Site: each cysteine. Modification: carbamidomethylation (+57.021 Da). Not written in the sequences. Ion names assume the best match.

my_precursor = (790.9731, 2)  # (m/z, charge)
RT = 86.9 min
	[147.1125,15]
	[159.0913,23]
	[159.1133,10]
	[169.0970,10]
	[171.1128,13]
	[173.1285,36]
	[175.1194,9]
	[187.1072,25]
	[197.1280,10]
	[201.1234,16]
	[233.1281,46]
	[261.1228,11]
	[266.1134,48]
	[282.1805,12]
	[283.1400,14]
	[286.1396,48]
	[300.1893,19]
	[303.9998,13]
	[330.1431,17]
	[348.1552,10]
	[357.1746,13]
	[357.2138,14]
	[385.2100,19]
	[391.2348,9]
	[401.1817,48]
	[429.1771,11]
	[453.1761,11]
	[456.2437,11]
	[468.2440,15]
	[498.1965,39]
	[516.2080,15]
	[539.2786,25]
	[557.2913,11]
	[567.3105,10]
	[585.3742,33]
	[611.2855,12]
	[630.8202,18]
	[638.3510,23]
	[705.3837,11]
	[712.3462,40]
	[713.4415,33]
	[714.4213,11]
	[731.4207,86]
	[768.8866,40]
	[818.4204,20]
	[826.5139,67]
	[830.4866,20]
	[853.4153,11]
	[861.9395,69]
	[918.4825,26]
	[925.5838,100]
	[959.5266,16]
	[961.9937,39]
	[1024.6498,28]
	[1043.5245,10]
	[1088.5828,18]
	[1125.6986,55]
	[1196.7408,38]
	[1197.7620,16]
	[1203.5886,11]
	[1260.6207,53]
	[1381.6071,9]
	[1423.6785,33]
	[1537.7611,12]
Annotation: 175.1194 is y1 +R, 585.3742 is y5, 713.4415 is y6 +Q, 826.5139 is y7 +I, 925.5838 is y8 +V, 1024.6498 is y9 +V, 1125.6986 is y10 +T, 1196.7408 is y11 +A, 171.1128 is b2 +AV, 286.1396 is b3 +D, 385.2100 is b4 +V, 456.2437 is b5 +A, 557.2913 is b6 +T, 539.2786 is b6-H2O, 638.3510 is b7-H2O, 357.2138 is a4, 282.1805 is internal TVV-H2O, 300.1893 is internal TVV
Best candidate: AVDVATVVIQPTVLR
Certainty: very high, 99%
Modifications: none | Chemical formula: C71H125N19O21 | Error: +1.2 ppm | Bonds covered: 10 of 14 | From protein: Prostaglandin F2 receptor negative regulator (PTGFRN, F1MT41) | Species: Bos taurus

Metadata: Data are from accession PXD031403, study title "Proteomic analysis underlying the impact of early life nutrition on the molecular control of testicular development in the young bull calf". Species of origin: Bos taurus. Sample conditions: material: testes parenchyma. Protease used: trypsin. For these measurements the instrument was Q Exactive and fragmentation was done by HCD.